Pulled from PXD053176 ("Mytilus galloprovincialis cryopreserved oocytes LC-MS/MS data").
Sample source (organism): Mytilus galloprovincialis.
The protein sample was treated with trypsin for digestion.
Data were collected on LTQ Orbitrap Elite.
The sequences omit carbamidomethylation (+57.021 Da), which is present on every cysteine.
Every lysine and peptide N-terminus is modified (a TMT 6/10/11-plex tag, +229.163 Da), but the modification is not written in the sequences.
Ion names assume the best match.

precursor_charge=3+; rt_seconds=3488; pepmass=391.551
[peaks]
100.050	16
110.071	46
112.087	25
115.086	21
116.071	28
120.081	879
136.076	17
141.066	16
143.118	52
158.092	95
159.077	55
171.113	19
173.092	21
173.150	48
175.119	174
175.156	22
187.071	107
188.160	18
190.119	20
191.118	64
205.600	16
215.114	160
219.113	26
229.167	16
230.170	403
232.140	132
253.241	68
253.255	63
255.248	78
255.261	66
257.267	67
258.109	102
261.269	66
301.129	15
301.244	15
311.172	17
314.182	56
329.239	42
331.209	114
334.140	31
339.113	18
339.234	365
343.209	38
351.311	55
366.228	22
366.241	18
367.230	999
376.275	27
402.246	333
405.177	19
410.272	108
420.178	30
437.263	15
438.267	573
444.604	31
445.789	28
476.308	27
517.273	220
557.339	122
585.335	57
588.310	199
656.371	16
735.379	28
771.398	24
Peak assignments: y1 175.119; y2 232.140; y3 331.209; y4 402.246; y5 517.273; y6 588.310; y7 735.379; b1 367.230; b2 438.267; b3 585.335; b4 656.371; b5 771.398; y1-17 158.092; y2-17 215.114; y3-17 314.182; a1 339.234; a2 410.272; a3 557.339; internal-AV-28 143.118; internal-AD-28 159.077; internal-AV 171.113; internal-AD 187.071; internal-AF-28 191.118; internal-AF 219.113; internal-ADA 258.109; internal-FAD 334.140; internal-AFAD 405.177; H immonium 110.071; R-17 immonium 112.087; F immonium 120.081; whole tag 230.170
Plausible peptides:
* HAFADAVGR (prob. 0.99)
Molecular formula: C49[13C]4H82N15[15N]O14 | Calculated mass: 1171.6301 Da | Cleavages seen: 8 of 8 | Residues the ladder does not order: none